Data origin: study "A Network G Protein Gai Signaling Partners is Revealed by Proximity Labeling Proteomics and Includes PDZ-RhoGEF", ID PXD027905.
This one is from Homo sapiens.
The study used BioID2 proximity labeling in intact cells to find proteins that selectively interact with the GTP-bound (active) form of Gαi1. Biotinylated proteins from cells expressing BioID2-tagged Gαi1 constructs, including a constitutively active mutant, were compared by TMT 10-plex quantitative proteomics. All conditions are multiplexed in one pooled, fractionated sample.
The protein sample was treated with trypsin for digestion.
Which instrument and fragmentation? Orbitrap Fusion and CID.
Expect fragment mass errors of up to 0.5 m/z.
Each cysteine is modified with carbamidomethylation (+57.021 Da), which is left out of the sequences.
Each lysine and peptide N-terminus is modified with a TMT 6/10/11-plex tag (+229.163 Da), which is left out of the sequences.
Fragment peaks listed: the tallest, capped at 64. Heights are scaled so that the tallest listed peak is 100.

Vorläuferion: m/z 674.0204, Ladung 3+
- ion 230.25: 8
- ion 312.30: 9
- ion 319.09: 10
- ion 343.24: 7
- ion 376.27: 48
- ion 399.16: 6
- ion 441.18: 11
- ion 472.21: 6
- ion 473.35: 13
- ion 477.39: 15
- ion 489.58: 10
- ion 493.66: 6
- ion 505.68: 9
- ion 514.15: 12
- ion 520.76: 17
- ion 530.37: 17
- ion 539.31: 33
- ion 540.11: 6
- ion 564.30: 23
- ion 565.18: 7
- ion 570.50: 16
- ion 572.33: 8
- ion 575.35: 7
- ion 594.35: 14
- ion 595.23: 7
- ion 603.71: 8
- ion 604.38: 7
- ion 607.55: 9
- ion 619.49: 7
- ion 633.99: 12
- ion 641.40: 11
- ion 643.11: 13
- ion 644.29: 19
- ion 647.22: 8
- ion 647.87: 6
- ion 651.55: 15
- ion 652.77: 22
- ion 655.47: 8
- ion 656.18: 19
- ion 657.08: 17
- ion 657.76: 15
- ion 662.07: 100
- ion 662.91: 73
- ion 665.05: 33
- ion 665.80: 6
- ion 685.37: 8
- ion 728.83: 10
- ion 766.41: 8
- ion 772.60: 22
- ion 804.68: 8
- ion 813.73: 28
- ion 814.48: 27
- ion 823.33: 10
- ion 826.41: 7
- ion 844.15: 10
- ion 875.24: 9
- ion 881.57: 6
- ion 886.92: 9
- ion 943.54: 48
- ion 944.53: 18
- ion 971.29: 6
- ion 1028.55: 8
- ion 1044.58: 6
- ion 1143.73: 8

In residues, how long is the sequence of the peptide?
Length: 14 residues.

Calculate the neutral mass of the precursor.
Applying (m/z − 1.00728) × 3 yields 2019.039 Da.

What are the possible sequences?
{"NDILEEPVDSDSTK": "near certain, 99%"}

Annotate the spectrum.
{"y(1)": 376.27, "b(6)": 943.54, "y(8)^2": 539.31, "y(3)": 564.30, "b(12)^2 or y(12)-H2O^2": 772.60, "b(6) iso1": 944.53, "b(7)^2": 520.76, "y(8)-H2O^2": 530.37, "b(8)^2": 570.50, "y(2)": 477.39, "b(2)-H2O or y(6)^2": 441.18, "b(11)^2": 728.83, "y(5)": 766.41, "b(4)": 685.37, "y(9)^2": 603.71, "b(3)": 572.33, "b(4)^2": 343.24, "y(3) iso1": 565.18, "y(6)": 881.57}

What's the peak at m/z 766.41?
The annotation at m/z 766.41 is y(5), which stands for the last 5 residues (SDSTK), charge 1+.

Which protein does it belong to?
Zinc finger protein 644 (ZNF644, Q9H582), residues 628 to 641.